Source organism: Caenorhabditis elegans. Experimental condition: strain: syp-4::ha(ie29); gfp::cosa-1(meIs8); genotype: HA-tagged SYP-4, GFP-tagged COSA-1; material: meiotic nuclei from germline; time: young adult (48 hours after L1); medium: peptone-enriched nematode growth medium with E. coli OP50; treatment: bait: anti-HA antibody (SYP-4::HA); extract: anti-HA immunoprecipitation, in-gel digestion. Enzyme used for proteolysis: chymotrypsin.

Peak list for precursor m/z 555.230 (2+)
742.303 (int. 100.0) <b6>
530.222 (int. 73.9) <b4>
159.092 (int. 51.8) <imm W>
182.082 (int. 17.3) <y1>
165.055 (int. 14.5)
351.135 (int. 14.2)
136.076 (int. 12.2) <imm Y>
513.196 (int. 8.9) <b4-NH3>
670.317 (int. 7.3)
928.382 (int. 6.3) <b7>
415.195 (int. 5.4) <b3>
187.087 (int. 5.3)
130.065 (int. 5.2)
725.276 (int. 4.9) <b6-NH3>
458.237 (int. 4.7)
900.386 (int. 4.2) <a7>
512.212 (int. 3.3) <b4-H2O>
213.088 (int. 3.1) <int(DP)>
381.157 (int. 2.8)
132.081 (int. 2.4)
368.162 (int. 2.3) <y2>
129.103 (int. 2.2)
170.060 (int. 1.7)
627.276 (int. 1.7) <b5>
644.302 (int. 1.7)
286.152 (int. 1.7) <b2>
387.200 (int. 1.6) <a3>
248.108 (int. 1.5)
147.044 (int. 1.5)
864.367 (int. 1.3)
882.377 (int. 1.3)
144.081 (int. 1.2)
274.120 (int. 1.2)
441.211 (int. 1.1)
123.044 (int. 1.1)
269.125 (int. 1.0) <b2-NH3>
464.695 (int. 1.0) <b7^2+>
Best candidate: REEDPDWY - near certain, 99%
Theoretical neutral mass: 1108.4462 Da
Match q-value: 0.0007
Organism: Caenorhabditis elegans
Neutral mass: 1108.445 Da